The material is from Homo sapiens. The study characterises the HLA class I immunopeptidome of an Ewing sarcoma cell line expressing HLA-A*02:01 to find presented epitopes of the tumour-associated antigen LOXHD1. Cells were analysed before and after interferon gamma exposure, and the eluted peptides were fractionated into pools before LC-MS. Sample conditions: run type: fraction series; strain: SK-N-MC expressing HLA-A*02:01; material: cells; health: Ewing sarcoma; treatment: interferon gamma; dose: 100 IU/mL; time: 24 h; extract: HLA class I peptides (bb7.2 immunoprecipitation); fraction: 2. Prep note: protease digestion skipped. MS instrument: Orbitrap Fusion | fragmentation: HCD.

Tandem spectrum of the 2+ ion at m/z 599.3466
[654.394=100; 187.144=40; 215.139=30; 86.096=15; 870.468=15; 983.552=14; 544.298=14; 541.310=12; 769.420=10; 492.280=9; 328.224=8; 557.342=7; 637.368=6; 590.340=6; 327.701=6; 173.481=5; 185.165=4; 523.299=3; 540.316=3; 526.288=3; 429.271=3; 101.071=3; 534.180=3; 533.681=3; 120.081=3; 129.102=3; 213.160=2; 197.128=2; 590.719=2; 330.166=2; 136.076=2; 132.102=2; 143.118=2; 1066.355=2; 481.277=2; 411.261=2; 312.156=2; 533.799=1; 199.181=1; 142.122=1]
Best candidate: TLLTDPPTARL 99%
Calculated mass: 1196.6765 Da | Precursor mass error: +1.8 ppm | Matched intensity: 86% | From protein: Vacuolar protein sorting-associated protein 11 homolog (VPS11, Q9H270)
Assigned peaks:
[654.394=100 [y6]; 187.144=40 [a2]; 215.139=30 [b2]; 86.096=15 [imm. L/I]; 870.468=15 [y8]; 983.552=14 [y9]; 544.298=14 [b5]; 541.310=12 [?]; 769.420=10 [y7]; 492.280=9 [y9²⁺]; 328.224=8 [b3]; 557.342=7 [y5]; 637.368=6 [y6-NH3]; 590.340=6 [parent-H2O²⁺]; 327.701=6 [y6²⁺]; 173.481=5 [?]; 185.165=4 [?]; 523.299=3 [internal PPTAR]; 540.316=3 [y5-NH3]; 526.288=3 [b5-H2O]; 429.271=3 [b4]; 101.071=3 [?]; 534.180=3 [?]; 533.681=3 [?]; 120.081=3 [?]; 129.102=3 [?]; 213.160=2 [?]; 197.128=2 [b2-H2O]; 590.719=2 [?]; 330.166=2 [internal LTD]; 136.076=2 [?]; 132.102=2 [y1]; 143.118=2 [?]; 1066.355=2 [?]; 481.277=2 [?]; 411.261=2 [b4-H2O]; 312.156=2 [internal LTD-H2O]; 533.799=1 [b10²⁺]; 199.181=1 [?]; 142.122=1 [?]]